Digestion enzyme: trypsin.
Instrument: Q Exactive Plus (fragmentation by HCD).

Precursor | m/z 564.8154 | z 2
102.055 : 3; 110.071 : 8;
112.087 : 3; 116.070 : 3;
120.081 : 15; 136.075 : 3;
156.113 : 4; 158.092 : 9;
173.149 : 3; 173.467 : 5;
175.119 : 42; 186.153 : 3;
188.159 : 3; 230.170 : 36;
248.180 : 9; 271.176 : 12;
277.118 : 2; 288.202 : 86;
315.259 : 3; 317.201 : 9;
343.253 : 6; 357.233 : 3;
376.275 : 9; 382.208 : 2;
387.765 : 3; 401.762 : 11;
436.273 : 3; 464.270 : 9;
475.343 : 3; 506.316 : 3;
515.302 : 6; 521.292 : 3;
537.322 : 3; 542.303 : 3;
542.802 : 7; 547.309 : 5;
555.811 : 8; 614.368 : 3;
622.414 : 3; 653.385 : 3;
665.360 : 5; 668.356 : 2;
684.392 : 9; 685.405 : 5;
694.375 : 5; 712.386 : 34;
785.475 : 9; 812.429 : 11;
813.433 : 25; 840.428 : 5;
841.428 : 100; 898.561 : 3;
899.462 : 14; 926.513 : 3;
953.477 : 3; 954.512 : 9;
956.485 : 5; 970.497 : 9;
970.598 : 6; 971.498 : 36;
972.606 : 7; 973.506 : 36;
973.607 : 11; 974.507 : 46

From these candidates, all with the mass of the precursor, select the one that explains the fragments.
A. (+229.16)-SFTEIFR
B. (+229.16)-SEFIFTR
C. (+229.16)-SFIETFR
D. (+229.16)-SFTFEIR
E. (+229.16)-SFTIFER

D
Matches (b and y ions) = 7 for A, 4 for B, 6 for C, 9 for D and 6 for E.

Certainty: fairly confident, 95%
Assignments: 175.119 y(1), 288.202 y(2), 665.360 y(5), 812.429 y(6), 317.201 b(1), 464.270 b(2), 712.386 b(4), 841.428 b(5), 954.512 b(6), 158.092 y(1)-17, 271.176 y(2)-17, 547.309 b(3)-18, 694.375 b(4)-18, 436.273 a(2), 537.322 a(3), 684.392 a(4), 813.433 a(5), 926.513 a(6), 555.811 prec-18^2, 277.118 internal FE, 102.055 imm. E, 112.087 imm. R-17, 120.081 imm. F, 230.170 whole tag